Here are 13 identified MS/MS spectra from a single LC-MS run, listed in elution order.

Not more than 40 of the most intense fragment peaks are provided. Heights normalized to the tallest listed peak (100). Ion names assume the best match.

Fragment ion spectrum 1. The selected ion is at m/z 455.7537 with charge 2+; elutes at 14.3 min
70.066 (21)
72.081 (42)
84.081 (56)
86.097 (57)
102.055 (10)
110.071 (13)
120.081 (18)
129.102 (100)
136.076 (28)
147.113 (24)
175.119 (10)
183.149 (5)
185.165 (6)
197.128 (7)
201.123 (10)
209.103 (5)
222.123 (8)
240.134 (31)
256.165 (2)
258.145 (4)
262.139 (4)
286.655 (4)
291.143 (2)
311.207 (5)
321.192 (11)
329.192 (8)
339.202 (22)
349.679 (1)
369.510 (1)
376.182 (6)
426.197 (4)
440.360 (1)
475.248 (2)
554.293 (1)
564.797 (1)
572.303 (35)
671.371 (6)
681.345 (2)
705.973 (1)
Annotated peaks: {"y(1)+ +K": 147.11, "y(2)+ +D": 262.14, "y(3)+ +N": 376.18, "y(4)+ +V": 475.25, "y(5)+ +P": 572.30, "y(5)++": 286.66, "y(6)+ +V": 671.37, "b(2)+ +(pyro)-QK": 240.13, "b(3)+ +V": 339.20, "y(1)-H2O+": 129.10, "y(5)-H2O+": 554.29, "b(2)-H2O+": 222.12, "b(3)-H2O+": 321.19, "a(3)+": 311.21, "int PVND": 426.20, "immonium P": 70.07, "immonium V": 72.08, "immonium K-NH3": 84.08}
Proposed peptide: (pyro)-QKVPVNDK
Reliability: 99%

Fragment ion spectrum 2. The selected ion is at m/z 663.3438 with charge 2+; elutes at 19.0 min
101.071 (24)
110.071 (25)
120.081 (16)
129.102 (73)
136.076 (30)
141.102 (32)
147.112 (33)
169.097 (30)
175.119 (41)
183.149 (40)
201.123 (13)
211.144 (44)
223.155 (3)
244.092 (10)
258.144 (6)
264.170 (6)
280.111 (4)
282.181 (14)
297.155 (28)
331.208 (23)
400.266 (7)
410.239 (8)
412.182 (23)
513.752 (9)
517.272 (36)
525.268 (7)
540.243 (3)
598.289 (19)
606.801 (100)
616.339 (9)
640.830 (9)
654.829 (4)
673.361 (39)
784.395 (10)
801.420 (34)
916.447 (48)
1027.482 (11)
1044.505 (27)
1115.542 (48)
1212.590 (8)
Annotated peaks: {"y(1)+ +R": 175.12, "y(3)+ +GV": 331.21, "y(5)+ +GE": 517.27, "y(6)+ +V": 616.34, "y(7)+ +G": 673.36, "y(8)+ +Q": 801.42, "y(9)+ +D": 916.45, "y(10)+ +Q": 1044.51, "y(11)+ +A": 1115.54, "y(12)+ +P": 1212.59, "y(12)++": 606.80, "b(2)+ +LP": 211.14, "b(3)+ +A": 282.18, "b(4)+ +Q": 410.24, "b(5)+ +D": 525.27, "y(8)-NH3+": 784.40, "y(10)-NH3+": 1027.48, "y(10)-H2O++": 513.75, "y(12)-NH3++": 598.29, "b(3)-H2O+": 264.17, "a(2)+": 183.15, "parent-NH3++": 654.83, "int PA-CO": 141.10, "int PA": 169.10, "int QD": 244.09, "int PAQ": 297.16, "int PAQD": 412.18, "int PAQDQ": 540.24, "immonium Q": 101.07}
Proposed peptide: LPAQDQGVGEGVR
Reliability: 99%

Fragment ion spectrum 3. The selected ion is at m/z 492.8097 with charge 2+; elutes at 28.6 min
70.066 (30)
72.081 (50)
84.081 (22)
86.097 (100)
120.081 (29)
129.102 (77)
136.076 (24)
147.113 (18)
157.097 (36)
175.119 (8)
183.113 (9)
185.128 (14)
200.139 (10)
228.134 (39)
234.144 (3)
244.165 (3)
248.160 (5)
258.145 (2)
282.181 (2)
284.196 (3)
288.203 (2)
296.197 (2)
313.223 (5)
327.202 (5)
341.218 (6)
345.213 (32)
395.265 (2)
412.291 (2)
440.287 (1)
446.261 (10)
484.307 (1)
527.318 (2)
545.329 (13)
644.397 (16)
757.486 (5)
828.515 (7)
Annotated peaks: {"y(1)+ +K": 147.11, "y(2)+ +T": 248.16, "y(3)+ +P": 345.21, "y(4)+ +T": 446.26, "y(5)+ +V": 545.33, "y(6)+ +V": 644.40, "y(7)+ +L": 757.49, "y(8)+ +A": 828.52, "b(2)+ +GV": 157.10, "b(3)+ +A": 228.13, "b(4)+ +L": 341.22, "b(5)+ +V": 440.29, "y(3)-H2O+": 327.20, "y(5)-H2O+": 527.32, "a(2)+": 129.10, "a(3)+": 200.14, "a(4)+": 313.22, "a(5)+": 412.29, "int AL": 185.13, "int VAL": 284.20, "immonium P": 70.07, "immonium V": 72.08, "immonium K-NH3": 84.08, "immonium L/I": 86.10}
Proposed peptide: GVALVVTPTK
Reliability: 99%

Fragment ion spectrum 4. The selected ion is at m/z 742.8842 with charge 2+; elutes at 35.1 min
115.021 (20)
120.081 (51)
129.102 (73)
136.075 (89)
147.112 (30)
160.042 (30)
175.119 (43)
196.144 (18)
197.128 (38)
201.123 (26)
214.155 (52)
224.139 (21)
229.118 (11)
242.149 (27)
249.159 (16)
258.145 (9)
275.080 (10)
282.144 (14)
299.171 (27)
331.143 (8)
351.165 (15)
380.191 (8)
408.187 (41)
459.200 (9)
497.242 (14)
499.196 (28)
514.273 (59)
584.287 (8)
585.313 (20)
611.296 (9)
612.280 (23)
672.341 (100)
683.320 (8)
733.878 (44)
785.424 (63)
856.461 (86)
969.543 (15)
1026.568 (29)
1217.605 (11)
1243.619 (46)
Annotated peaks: {"y(1)+ +R": 175.12, "y(5)+": 514.27, "y(6)+ +A": 585.31, "y(7)+ +S": 672.34, "y(8)+ +I": 785.42, "y(9)+ +A": 856.46, "y(10)+ +L": 969.54, "y(11)+ +G": 1026.57, "y(13)+ +GC(cam)": 1243.62, "b(2)+ +QL": 242.15, "b(3)+ +G": 299.17, "b(4)+ +C(cam)": 459.20, "y(5)-NH3+": 497.24, "b(2)-H2O+": 224.14, "b(3)-NH3+": 282.14, "b(5)-NH3+": 499.20, "b(6)-H2O+": 611.30, "b(6)-NH3+": 612.28, "b(7)-NH3+": 683.32, "a(2)+": 214.16, "parent-H2O++": 733.88, "int IS": 201.12, "int GC(cam)G": 275.08, "int LGC(cam)": 331.14}
Proposed peptide: QLGC(cam)GLAISAPGNAR
Reliability: 99%

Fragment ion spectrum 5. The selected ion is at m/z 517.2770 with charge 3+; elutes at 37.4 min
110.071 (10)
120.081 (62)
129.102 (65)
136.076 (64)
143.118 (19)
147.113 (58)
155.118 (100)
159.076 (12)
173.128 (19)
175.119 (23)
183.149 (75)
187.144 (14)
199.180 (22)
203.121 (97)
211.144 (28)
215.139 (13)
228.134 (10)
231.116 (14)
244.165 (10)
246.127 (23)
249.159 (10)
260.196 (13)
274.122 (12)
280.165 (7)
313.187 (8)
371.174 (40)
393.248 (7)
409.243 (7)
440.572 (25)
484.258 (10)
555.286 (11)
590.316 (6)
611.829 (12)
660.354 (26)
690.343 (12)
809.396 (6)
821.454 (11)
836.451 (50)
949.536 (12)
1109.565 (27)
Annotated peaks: {"y(1)+ +K": 147.11, "y(3)+ +YV": 409.24, "y(7)+": 836.45, "y(8)+ +L": 949.54, "y(9)+ +C(cam)": 1109.57, "y(9)++": 555.29, "y(10)++ +I": 611.83, "y(11)++ +P": 660.35, "y(11)+++": 440.57, "b(2)+ +VM": 231.12, "y(1)-H2O+": 129.10, "a(2)+": 203.12, "int PSK": 313.19, "int PIC(cam)": 371.17, "int PIC(cam)L": 484.26, "int PSKDYV": 690.34, "immonium Y": 136.08}
Proposed peptide: VMPIC(cam)LPSKDYVK
Reliability: 99%

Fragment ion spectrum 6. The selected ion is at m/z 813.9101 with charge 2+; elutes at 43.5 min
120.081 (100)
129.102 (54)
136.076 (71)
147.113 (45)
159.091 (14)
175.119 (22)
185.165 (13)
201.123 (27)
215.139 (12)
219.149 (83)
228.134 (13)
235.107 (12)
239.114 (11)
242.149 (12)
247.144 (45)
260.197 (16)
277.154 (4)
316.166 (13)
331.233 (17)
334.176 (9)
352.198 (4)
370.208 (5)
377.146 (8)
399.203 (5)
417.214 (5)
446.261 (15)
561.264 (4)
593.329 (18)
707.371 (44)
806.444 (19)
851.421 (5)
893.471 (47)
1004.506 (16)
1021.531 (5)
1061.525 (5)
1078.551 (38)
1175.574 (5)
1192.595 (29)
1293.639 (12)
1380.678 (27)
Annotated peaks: {"y(1)+ +K": 147.11, "y(2)+ +I": 260.20, "y(3)+ +A": 331.23, "y(4)+ +D": 446.26, "y(5)+ +F": 593.33, "y(6)+ +N": 707.37, "y(7)+ +V": 806.44, "y(8)+ +S": 893.47, "y(9)+ +Q": 1021.53, "y(10)+ +G": 1078.55, "y(11)+ +N": 1192.60, "y(12)+ +T": 1293.64, "y(13)+ +S": 1380.68, "b(2)+ +VF": 247.14, "b(3)+ +S": 334.18, "y(1)-H2O+": 129.10, "y(9)-NH3+": 1004.51, "y(10)-NH3+": 1061.53, "y(11)-NH3+": 1175.57, "b(3)-H2O+": 316.17, "b(4)-H2O+": 417.21, "a(2)+": 219.15, "int FS": 235.11, "int NFD": 377.15, "immonium F": 120.08}
Proposed peptide: VFSTNGQSVNFDAIK
Reliability: 99%

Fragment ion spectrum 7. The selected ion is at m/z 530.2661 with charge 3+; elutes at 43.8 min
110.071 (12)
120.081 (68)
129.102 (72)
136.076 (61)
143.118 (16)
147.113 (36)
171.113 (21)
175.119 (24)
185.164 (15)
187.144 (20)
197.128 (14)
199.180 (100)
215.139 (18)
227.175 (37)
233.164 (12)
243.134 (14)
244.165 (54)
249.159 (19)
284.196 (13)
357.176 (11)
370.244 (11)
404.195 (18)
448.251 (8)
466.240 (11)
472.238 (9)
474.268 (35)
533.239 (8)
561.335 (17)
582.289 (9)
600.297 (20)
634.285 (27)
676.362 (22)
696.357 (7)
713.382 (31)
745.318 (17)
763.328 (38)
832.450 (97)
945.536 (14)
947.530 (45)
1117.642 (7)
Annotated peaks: {"y(1)+ +K": 147.11, "y(2)+ +P": 244.17, "y(3)+ +C(cam)": 404.20, "y(4)+ +E": 533.24, "y(5)+ +T": 634.29, "y(6)+ +E": 763.33, "b(4)+": 472.24, "b(5)+ +Q": 600.30, "b(6)+ +L": 713.38, "y(1)-H2O+": 129.10, "y(6)-H2O+": 745.32, "b(5)-H2O+": 582.29, "b(6)-NH3+": 696.36, "int LKQ": 370.24}
Proposed peptide: DDLKQLLETEC(cam)PK
Reliability: 99%

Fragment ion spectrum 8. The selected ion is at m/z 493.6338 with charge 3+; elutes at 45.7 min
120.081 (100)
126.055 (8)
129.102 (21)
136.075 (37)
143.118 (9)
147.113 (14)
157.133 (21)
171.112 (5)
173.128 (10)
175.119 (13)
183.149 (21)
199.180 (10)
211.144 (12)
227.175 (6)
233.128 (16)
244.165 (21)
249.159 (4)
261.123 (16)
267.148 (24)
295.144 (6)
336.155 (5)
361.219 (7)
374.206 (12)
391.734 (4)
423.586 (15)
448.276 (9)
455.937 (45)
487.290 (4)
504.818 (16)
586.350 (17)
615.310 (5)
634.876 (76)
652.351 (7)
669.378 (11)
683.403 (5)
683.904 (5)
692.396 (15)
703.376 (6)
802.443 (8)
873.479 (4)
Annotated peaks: {"y(1)+ +R": 175.12, "y(6)+": 669.38, "y(7)++ +L": 391.73, "y(8)++ +L": 448.28, "y(9)++ +L": 504.82, "y(10)++ +Y": 586.35, "y(11)++ +P": 634.88, "y(11)+++": 423.59, "y(12)++ +P": 683.40, "y(12)+++": 455.94, "b(2)+ +IP": 211.14, "y(6)-NH3+": 652.35, "a(2)+": 183.15, "int PYL": 374.21, "int PYLL": 487.29, "immonium Y": 136.08, "y(12)++ isotope": 683.90}
Proposed peptide: IPPYLLLPSRPGR
Reliability: 99%

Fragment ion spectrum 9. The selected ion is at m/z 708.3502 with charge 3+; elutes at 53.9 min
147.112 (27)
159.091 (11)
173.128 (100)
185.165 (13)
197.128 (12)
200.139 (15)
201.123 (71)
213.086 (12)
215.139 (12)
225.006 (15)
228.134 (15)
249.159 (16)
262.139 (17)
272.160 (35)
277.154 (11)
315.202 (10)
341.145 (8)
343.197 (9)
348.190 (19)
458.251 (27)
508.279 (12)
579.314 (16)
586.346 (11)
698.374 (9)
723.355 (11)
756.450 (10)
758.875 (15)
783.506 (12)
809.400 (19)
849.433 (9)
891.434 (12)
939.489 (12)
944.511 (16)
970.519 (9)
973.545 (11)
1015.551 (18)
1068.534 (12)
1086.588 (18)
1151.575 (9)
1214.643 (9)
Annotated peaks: {"y(3)+ +PWR": 458.25, "y(4)+ +K": 586.35, "y(6)+ +AV": 756.45, "y(8)+ +GM": 944.51, "y(9)+ +A": 1015.55, "y(9)++": 508.28, "y(10)+ +A": 1086.59, "y(11)+ +Q": 1214.64, "y(13)++ +AC(cam)": 723.36, "y(14)++ +A": 758.88, "y(15)++ +T": 809.40, "b(2)+ +SL": 201.12, "b(3)+ +A": 272.16, "b(4)+ +A": 343.20, "a(2)+": 173.13, "a(4)+": 315.20, "immonium W": 159.09}
Proposed peptide: SLAAYTAAC(cam)QAAGMAVKPWR
Reliability: 90%

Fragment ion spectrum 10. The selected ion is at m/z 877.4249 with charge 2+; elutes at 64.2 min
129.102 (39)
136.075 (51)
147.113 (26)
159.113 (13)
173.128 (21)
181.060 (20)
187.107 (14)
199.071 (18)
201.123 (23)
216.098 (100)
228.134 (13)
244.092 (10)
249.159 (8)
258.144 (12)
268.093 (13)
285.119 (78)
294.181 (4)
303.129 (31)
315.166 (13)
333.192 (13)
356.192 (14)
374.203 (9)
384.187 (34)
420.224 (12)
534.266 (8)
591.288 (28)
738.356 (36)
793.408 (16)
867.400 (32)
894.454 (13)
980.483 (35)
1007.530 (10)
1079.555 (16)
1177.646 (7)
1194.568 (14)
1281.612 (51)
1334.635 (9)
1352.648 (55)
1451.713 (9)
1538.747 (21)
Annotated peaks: {"y(1)+ +K": 147.11, "y(2)+ +W": 333.19, "y(3)+ +S": 420.22, "y(4)+ +N": 534.27, "y(5)+ +G": 591.29, "y(6)+ +F": 738.36, "y(7)+ +E": 867.40, "y(8)+ +L": 980.48, "y(9)+ +V": 1079.56, "y(10)+ +D": 1194.57, "y(11)+ +S": 1281.61, "y(12)+ +A": 1352.65, "y(13)+ +V": 1451.71, "y(14)+ +S": 1538.75, "b(2)+ +SQ": 216.10, "b(3)+ +S": 303.13, "y(1)-H2O+": 129.10, "b(2)-NH3+": 199.07, "b(3)-H2O+": 285.12, "b(4)-H2O+": 384.19, "int SV-CO": 159.11, "int SV": 187.11, "int SVA": 258.14, "int QSV": 315.17}
Proposed peptide: SQSVASDVLEFGNSWK
Reliability: 99%

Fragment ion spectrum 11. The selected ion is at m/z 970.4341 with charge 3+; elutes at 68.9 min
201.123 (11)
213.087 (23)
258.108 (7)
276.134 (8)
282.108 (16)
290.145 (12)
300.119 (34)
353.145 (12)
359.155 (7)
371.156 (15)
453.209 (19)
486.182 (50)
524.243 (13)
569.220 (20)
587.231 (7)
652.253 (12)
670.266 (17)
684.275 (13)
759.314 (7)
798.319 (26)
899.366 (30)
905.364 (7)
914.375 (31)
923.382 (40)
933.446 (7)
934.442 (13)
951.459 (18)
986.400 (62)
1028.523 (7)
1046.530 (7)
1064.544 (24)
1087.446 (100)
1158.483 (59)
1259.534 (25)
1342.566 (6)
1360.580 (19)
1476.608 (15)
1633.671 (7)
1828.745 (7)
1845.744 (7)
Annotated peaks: {"y(2)+ +DR": 290.15, "y(3)+ +Y": 453.21, "y(5)+ +C(cam)A": 684.28, "y(6)+ +N": 798.32, "y(7)+ +T": 899.37, "y(8)+ +S": 986.40, "y(9)+ +T": 1087.45, "y(10)+ +A": 1158.48, "y(11)+ +T": 1259.53, "y(12)+ +T": 1360.58, "y(15)+ +SAD": 1633.67, "y(17)+ +PD": 1845.74, "y(17)++": 923.38, "b(8)+": 951.46, "b(9)+ +I": 1064.54, "y(12)-H2O+": 1342.57, "y(17)-H2O++": 914.38, "b(3)-H2O+": 258.11, "b(4)-H2O+": 359.16, "b(8)-H2O+": 933.45, "b(9)-H2O+": 1046.53, "int PD": 213.09, "int FQ": 276.13, "int PDS-H2O": 282.11, "int PDS": 300.12, "int PDSA": 371.16, "int PDSAD": 486.18, "int PDSADT": 587.23}
Proposed peptide: TSSTFQWLIPDSADTTATSTNC(cam)AYDR
Reliability: 99%

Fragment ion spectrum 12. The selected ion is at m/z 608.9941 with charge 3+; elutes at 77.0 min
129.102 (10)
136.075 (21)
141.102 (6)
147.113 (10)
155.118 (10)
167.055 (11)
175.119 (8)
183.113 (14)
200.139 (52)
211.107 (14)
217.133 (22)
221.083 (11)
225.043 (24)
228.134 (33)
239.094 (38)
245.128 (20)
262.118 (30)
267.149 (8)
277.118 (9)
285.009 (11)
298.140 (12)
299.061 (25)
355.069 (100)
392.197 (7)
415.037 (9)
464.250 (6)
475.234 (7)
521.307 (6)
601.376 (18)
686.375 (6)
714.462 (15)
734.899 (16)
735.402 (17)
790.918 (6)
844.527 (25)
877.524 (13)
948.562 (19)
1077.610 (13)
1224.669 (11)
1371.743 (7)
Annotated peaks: {"y(1)+ +K": 147.11, "y(5)+": 601.38, "y(6)+ +I": 714.46, "y(7)+ +Y": 877.52, "y(8)+ +A": 948.56, "y(9)+ +E": 1077.61, "y(10)+ +F": 1224.67, "y(11)+ +F": 1371.74, "y(11)++": 686.38, "y(12)++ +P": 734.90, "b(2)+ +NL": 228.13, "y(1)-H2O+": 129.10, "b(2)-NH3+": 211.11, "a(2)+": 200.14, "int PFF": 392.20, "immonium Y": 136.08, "y(12)++ isotope": 735.40}
Proposed peptide: NLEPFFEAYINALRK
Reliability: 99%

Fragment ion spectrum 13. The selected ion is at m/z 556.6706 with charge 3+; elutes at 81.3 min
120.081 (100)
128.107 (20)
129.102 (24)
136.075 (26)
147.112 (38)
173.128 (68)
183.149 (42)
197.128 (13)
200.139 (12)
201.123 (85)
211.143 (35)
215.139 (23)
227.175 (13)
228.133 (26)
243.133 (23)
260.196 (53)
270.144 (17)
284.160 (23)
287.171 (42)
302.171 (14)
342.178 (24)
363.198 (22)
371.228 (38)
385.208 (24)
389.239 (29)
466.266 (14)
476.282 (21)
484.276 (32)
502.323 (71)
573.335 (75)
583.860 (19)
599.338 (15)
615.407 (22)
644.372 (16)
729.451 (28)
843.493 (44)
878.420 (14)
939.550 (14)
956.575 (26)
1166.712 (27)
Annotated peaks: {"y(1)+ +K": 147.11, "y(2)+ +L": 260.20, "y(3)+ +E": 389.24, "y(4)+ +I": 502.32, "y(5)+ +I": 615.41, "y(6)+ +N": 729.45, "y(7)+ +N": 843.49, "y(8)+ +L": 956.58, "y(10)+ +PL": 1166.71, "y(10)++": 583.86, "b(2)+ +VT": 201.12, "b(6)+": 599.34, "b(9)+ +LLN": 939.55, "y(1)-H2O+": 129.10, "y(3)-H2O+": 371.23, "b(3)-H2O+": 270.14, "b(5)-H2O+": 484.28, "a(2)+": 173.13, "int PL-CO": 183.15, "int LT-H2O": 197.13, "int LN-CO": 200.14, "int PL": 211.14, "int LT": 215.14, "int LL": 227.18, "int LN": 228.13, "int IE": 243.13, "int TSL-H2O": 284.16, "int TSL": 302.17, "int LNN": 342.18}
Proposed peptide: VTSLTPLLNNIIELK
Reliability: 99%

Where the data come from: The specimen is from Bos taurus. Protease used: trypsin. Instrument for these spectra: Q Exactive HF.